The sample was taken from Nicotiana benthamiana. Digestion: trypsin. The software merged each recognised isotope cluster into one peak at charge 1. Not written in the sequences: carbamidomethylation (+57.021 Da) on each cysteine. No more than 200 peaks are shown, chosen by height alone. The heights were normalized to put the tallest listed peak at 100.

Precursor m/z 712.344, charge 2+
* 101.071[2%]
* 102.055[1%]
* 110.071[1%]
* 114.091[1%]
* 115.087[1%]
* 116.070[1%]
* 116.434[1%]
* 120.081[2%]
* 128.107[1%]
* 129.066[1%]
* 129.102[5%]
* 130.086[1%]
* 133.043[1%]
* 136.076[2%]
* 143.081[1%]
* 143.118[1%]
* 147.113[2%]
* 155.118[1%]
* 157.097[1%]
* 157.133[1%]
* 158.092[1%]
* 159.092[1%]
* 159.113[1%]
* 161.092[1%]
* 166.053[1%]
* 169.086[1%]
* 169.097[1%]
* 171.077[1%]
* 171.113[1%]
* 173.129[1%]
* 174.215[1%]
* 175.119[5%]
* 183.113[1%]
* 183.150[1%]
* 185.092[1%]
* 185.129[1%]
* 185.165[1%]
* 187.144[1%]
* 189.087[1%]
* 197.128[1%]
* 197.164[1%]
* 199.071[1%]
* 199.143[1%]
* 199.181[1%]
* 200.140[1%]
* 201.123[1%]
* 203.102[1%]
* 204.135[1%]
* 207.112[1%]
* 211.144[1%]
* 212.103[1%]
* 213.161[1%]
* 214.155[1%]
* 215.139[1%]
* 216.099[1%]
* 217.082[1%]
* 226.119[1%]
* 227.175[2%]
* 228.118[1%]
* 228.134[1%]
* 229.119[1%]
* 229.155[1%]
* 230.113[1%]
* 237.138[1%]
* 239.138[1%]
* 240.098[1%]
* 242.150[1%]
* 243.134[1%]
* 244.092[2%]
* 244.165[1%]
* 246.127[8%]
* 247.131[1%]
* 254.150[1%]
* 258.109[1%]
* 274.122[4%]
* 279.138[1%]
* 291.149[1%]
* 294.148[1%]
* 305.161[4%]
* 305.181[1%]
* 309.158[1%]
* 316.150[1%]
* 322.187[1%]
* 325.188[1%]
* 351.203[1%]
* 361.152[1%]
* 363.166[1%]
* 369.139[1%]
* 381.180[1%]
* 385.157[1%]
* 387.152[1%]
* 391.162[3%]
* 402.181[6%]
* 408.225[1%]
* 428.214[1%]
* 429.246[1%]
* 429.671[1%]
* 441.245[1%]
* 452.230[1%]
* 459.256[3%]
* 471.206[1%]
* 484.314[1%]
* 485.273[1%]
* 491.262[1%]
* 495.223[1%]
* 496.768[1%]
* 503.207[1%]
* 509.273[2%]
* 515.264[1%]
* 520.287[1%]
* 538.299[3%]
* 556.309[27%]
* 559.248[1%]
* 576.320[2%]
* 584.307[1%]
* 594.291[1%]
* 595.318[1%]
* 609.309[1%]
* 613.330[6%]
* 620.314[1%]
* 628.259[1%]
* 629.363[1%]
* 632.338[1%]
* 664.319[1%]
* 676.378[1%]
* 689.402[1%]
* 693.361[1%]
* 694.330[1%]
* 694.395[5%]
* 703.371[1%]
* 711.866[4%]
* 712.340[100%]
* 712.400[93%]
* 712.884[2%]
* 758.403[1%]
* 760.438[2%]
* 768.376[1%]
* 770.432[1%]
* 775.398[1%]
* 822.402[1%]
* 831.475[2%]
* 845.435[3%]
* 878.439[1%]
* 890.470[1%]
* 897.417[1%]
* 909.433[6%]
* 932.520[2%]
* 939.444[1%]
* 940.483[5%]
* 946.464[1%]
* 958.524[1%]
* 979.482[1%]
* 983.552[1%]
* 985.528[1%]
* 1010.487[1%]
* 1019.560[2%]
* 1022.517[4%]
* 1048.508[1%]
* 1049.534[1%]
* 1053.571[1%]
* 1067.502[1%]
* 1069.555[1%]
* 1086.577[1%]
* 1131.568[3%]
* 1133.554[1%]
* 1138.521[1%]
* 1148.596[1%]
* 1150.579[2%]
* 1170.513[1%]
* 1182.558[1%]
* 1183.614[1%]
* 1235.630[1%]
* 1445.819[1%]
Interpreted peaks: 101.071 = imm. Q, 102.055 = imm. E, 129.102 = y1-H2O, 130.086 = y1-NH3, 133.043 = a1, 147.113 = y1, 246.127 = a2, 247.131 = a2 M+1, 274.122 = b2, 294.148 = y2, 316.150 = int. SEV, 363.166 = y3-H2O, 381.180 = y3, 385.157 = b3-NH3, 402.181 = b3, 495.223 = y4, 515.264 = b4, 594.291 = y5, 629.363 = y6-CH4SO, 632.338 = y11++, 693.361 = y6, 758.403 = y7-CH4SO, 822.402 = y7, 845.435 = y8-CH4SO, 909.433 = y8, 958.524 = y9-CH4SO, 1022.517 = y9, 1086.577 = y10-CH4SO, 1133.554 = y10-NH3, 1150.579 = y10
Top hit: CLQISEVVNSM(+15.99)K
Certainty: fairly confident, 90%
Other contenders: none close
Chemical formula: C58H102N16O21S2; Explained intensity: 14%; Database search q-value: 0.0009; Observed mass: 1422.673 Da; Residues whose order the peaks leave open: none